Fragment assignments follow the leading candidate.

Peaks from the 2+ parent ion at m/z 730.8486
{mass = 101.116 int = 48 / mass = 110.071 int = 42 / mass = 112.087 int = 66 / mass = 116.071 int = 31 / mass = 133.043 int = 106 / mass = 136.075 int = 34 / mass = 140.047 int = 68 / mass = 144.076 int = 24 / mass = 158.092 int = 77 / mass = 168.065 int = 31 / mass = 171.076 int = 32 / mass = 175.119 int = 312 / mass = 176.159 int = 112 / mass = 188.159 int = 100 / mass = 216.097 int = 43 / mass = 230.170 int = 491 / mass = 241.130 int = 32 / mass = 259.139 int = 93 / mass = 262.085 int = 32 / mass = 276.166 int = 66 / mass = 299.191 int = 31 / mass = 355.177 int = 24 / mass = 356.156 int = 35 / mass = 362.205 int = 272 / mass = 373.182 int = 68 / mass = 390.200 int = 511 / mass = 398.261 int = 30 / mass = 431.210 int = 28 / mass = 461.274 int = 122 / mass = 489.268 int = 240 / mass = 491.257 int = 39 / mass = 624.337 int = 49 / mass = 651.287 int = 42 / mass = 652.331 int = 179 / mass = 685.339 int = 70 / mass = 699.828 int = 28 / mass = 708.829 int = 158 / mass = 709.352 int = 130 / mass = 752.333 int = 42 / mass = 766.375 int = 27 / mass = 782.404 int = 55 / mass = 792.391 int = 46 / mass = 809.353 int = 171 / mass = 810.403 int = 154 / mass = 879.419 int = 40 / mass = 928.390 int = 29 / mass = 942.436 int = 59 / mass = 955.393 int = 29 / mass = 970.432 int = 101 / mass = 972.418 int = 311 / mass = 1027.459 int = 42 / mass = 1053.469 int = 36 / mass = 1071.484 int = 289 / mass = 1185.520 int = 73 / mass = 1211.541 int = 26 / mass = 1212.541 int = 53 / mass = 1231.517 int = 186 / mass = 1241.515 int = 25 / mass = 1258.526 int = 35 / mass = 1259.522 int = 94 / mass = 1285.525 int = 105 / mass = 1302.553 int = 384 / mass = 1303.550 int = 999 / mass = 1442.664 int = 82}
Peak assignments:
y1: 175.119
y2: 276.166
y4: 491.257
y5: 651.287
y6: 752.333
y7: 809.353
y8: 972.418
b1: 390.200
b2: 489.268
b3: 652.331
b4: 709.352
b5: 810.403
b6: 970.432
b7: 1071.484
b8: 1185.520
y1-17: 158.092
y2-17: 259.139
y3-17: 373.182
y8-17: 955.393
b5-18: 792.391
b7-18: 1053.469
a1: 362.205
a2: 461.274
a3: 624.337
a5: 782.404
a6: 942.436
TN internal: 216.097
TC[Carbamidomethyl] internal: 262.085
Imm-R-17: 112.087
Imm-C(cam): 133.043
Imm-Y: 136.075
whole tag: 230.170
Call: [TMT6plex]-C[Carbamidomethyl]VYGTC[Carbamidomethyl]TNTR
Probability correct: 99%
Molecular formula: C56[13C]4H98N17[15N]O20S2
Monoisotopic mass: 1459.6751 Da
Mass error: +5.2 ppm
Neutral mass: 1459.683 Da
Residues the ladder does not order: none

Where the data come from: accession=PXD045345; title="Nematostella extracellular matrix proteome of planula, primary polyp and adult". The analysed material came from Nematostella vectensis. Sample details: material: decellularized mesoglea (extracellular matrix). Proteins were digested with trypsin. Instrument of acquisition: Q Exactive.